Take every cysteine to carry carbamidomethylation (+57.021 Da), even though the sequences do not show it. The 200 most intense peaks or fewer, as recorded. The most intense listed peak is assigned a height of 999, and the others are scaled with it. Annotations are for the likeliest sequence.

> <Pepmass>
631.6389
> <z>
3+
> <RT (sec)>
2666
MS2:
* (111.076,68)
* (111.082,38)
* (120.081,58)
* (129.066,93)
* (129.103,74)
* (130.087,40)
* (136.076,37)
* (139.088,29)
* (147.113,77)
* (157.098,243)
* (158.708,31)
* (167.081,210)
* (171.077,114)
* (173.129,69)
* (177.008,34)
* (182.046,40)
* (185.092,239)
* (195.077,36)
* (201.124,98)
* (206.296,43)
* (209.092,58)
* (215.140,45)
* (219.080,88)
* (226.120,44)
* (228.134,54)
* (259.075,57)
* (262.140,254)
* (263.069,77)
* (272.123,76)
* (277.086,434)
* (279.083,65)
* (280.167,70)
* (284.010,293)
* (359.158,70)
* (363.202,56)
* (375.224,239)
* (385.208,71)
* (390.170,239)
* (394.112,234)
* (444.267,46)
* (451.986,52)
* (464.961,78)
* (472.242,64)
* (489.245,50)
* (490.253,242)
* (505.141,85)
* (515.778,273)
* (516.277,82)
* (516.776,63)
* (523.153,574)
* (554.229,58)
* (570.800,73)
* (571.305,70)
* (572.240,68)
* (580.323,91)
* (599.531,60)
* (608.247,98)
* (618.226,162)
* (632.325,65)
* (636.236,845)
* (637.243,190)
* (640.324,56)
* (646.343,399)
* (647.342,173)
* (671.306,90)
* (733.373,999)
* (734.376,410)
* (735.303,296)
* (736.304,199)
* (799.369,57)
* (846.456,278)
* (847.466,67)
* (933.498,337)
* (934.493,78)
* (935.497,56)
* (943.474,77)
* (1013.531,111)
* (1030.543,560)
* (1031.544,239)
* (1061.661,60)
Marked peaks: 129.103 (y1-18), 130.087 (y1-17), 147.113 (y1), 157.098 (int. GV), 167.081 (int. PS-18), 173.129 (int. SI-28), 185.092 (int. PS), 201.124 (int. SI), 226.120 (int. QP), 228.134 (int. VQ), 262.140 (y2), 263.069 (b2), 272.123 (int. GVD), 279.083 (int. M[+15.9949]M), 359.158 (int. SGVD), 375.224 (y3), 385.208 (int. PSIS), 394.112 (b3), 472.242 (y4-18), 490.253 (y4), 505.141 (b4-18), 515.778 (y10^2), 516.277 (y10^2+i), 516.776 (y10^2+2i), 523.153 (b4), 570.800 (y11-18^2), 571.305 (y11-18^2+i), 572.240 (b5-64), 608.247 (a5), 618.226 (b5-18), 636.236 (b5), 637.243 (b5+i), 646.343 (y6), 647.342 (y6+i), 671.306 (b6-64), 733.373 (y7), 734.376 (y7+i), 735.303 (b6), 736.304 (b6+i), 799.369 (b7-64), 846.456 (y8), 847.466 (y8+i), 933.498 (y9), 1013.531 (y10-17), 1030.543 (y10), 1031.544 (y10+i)
Best match: DM[+15.9949]MELVQPSISGVDLDK, strong; or DMM[+15.9949]ELVQPSISGVDLDK, very weak
The fragments leave the site open.
Modified residues: oxidation on M2
Elemental formula: C79H133N19O30S2
Calculated mass: 1891.8907 Da
Precursor error: +2.2 ppm
Protein: Secretagogin (SCGN, O76038)
Position in protein: 228-244
Species: Homo sapiens
Neutral mass: 1891.895 Da
Order not shown by the fragments: D1-M2, G12-V13

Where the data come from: The sample analysed here came from Homo sapiens. The protein sample was treated with trypsin for digestion. Method used for fragmentation: HCD.